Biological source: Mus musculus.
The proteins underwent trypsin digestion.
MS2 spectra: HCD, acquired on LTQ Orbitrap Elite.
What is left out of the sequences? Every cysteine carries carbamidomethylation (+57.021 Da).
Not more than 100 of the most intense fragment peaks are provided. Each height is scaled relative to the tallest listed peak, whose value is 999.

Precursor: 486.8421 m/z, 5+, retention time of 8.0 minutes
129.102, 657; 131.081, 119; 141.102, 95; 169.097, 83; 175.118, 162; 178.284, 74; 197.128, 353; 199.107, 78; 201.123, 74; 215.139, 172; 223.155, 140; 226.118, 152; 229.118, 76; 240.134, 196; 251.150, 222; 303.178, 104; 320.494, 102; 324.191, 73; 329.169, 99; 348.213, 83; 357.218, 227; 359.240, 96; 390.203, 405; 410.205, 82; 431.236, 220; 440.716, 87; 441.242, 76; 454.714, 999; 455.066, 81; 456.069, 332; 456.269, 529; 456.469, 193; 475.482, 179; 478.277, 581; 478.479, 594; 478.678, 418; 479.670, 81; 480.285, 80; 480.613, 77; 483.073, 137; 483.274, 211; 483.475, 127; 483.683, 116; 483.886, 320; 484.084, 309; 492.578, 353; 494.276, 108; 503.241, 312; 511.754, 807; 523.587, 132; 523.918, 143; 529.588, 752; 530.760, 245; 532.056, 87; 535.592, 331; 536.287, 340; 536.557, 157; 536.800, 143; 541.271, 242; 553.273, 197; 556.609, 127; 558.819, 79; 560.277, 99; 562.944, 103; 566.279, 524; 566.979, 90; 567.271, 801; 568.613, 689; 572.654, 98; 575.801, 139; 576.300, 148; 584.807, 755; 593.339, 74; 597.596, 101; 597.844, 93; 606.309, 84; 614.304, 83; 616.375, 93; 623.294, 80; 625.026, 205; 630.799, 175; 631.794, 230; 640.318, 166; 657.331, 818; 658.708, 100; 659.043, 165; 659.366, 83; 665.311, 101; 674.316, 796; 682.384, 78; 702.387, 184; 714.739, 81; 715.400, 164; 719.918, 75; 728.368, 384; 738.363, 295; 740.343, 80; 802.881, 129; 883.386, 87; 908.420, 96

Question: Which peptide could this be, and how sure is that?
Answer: HLEQRDEPQEPTNKAPEQQR (prob. 99%)

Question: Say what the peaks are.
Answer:
454.714	b7^2+
657.331	y5
567.271	b9^2+
584.807	y10^2+
390.203	y10^3+
728.368	y6
503.241	b8^2+
631.794	b10^2+
251.150	b2
431.236	y3
640.318	y11-H2O^2+
175.118	y1
576.300	y10-H2O^2+ M+1
223.155	a2
575.801	y10-H2O^2+
303.178	y2
329.169	y5^2+
560.277	y4
908.420	b7
441.242	int(PTNK)

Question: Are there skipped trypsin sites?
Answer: n = 2; after R5 and K14.

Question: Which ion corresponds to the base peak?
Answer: The signal at m/z 454.714 is annotated b7^2+: the first 7 residues (HLEQRDE), charge 2+.